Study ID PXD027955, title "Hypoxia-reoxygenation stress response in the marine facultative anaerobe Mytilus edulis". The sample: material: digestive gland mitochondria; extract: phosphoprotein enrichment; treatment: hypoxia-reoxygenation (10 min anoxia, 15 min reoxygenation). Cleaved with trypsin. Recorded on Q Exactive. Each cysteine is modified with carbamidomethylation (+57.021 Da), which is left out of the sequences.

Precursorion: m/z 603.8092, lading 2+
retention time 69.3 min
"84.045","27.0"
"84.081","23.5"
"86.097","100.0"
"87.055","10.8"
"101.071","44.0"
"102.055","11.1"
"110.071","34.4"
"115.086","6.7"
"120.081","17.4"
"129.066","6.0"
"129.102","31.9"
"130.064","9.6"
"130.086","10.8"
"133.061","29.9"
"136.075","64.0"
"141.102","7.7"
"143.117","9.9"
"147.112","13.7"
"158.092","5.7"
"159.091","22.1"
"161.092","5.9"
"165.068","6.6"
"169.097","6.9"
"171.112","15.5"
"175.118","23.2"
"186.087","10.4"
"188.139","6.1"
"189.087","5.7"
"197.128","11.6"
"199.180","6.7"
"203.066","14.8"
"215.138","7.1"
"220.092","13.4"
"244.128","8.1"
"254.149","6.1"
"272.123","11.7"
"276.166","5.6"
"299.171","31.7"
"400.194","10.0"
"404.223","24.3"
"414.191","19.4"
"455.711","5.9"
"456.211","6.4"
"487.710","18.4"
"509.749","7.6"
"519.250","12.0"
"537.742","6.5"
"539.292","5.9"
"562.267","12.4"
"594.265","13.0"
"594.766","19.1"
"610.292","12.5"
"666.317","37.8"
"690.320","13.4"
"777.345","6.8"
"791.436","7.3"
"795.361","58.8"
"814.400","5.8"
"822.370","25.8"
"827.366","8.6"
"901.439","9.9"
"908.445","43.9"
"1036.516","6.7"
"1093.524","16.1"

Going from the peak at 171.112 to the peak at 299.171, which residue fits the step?
The spacing of 128.059 matches glutamine (Q), whose residue mass is 128.059.

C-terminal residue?
R, that is, arginine.

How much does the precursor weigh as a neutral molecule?
1205.604 Da, calculated as (m/z − 1.00728) × 2.

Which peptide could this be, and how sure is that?
  LGQIEFDQTR: near certain, 99%

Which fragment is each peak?
84.05 -> imm. E-H2O, 86.10 -> imm. L/I, 101.07 -> imm. Q, 102.06 -> imm. E, 120.08 -> imm. F, 143.12 -> a2, 158.09 -> y1-NH3, 171.11 -> b2, 175.12 -> y1, 276.17 -> y2, 299.17 -> b3, 404.22 -> y3, 509.75 -> y8-H2O++, 519.25 -> y4, 666.32 -> y5, 777.35 -> y6-H2O, 795.36 -> y6, 908.45 -> y7, 1093.52 -> y9

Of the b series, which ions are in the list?
b2 and b3.

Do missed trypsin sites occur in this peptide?
No.

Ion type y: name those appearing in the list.
y1, y2, y3, y4, y5, y6, y7 and y9.

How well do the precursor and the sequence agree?
The m/z calculates to 603.8093, so the error is -0.2 ppm.